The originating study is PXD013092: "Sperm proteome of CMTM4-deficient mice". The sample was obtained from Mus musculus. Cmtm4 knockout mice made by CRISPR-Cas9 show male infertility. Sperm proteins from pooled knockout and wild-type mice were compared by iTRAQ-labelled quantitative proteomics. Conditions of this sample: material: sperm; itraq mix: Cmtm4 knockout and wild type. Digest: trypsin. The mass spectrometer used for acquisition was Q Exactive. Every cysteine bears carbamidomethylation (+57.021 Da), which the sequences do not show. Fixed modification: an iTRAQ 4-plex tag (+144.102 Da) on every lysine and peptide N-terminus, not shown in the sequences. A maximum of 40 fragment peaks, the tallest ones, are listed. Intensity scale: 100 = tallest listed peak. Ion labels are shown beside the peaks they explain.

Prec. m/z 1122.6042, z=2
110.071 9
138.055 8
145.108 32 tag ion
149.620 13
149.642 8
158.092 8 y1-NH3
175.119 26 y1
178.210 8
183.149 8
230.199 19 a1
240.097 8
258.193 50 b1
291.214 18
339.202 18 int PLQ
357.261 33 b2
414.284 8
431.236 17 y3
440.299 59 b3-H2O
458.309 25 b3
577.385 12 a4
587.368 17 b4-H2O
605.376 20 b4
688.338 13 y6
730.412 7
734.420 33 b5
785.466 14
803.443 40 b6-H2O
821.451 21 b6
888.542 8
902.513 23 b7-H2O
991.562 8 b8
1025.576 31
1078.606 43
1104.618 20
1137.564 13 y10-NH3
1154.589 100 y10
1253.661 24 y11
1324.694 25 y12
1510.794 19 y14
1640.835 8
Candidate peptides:
  LVTFESVAVPLQQGAEQQR (high)
Precursor error: -4.2 ppm; Explained intensity: 75%; Backbone bonds with an ion: 12 of 18; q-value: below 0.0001; Taxon: Mus musculus; Residues the ladder does not order: P10-Q13, G14-E16